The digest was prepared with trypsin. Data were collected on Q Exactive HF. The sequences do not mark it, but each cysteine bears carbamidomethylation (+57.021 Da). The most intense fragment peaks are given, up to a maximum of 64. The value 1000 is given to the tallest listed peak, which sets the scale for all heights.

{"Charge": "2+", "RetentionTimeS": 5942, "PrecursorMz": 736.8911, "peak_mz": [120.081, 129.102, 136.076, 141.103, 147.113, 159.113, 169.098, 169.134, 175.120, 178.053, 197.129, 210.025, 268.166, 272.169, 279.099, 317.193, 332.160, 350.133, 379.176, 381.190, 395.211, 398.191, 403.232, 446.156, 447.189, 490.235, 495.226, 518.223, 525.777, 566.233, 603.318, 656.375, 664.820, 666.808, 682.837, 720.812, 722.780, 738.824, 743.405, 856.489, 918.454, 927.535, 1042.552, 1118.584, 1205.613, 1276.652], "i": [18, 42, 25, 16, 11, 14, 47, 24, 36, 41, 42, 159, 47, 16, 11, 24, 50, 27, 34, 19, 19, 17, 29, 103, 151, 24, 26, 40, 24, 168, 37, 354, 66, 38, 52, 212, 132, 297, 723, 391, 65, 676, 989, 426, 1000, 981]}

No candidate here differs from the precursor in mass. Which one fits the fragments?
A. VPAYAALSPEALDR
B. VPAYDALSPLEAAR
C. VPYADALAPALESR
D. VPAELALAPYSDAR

Pick B, VPAYDALSPLEAAR.

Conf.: high, 99%
Labelled peaks: 136.076 Y immonium, 141.103 PA-CO internal, 169.098 PA internal, 169.134 a2, 175.120 y1, 197.129 b2, 268.166 b3, 279.099 YD internal, 317.193 y3, 332.160 PAY internal, 350.133 AYD internal, 447.189 PAYD internal, 518.223 PAYDA internal, 603.318 y11++, 656.375 y6, 743.405 y7, 856.489 y8, 927.535 y9, 1042.552 y10, 1205.613 y11, 1276.652 y12